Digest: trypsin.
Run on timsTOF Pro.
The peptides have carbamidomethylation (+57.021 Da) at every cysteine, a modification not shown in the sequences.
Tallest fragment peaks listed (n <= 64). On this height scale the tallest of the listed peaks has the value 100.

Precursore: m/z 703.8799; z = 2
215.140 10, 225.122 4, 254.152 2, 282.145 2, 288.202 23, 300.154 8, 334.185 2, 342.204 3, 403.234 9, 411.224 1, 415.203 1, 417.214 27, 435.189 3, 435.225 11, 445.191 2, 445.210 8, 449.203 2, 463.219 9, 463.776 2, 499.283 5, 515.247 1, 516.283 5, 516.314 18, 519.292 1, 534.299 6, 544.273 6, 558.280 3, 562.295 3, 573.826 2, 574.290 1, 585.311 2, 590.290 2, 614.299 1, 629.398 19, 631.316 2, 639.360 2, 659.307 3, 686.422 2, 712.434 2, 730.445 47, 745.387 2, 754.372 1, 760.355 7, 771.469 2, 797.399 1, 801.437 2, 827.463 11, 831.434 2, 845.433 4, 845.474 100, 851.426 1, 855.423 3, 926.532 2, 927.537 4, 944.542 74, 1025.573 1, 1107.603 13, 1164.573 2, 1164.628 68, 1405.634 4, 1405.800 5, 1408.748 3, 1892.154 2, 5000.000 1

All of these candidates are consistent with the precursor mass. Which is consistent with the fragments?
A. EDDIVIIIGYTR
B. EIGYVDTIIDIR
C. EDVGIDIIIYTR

B fits best.

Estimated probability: 99%
Annotation: {"y7": 845.474, "y8": 944.542, "y10": 1164.628, "y6": 730.445, "y2": 288.202, "y5": 629.398, "y4": 516.314, "y9": 1107.603, "y7-H2O": 827.463, "a4": 435.225, "a2": 215.140, "y3": 403.234, "b4": 463.219, "b4-H2O": 445.210, "b3": 300.154, "b7-H2O": 760.355, "b5-H2O": 544.273, "y4-NH3": 499.283, "b2-H2O": 225.122, "internal-IID": 342.204, "b6-H2O": 659.307, "internal-GYVD": 435.189, "b3-H2O": 282.145, "y8-H2O": 926.532, "y6-H2O": 712.434, "y11^2": 639.360}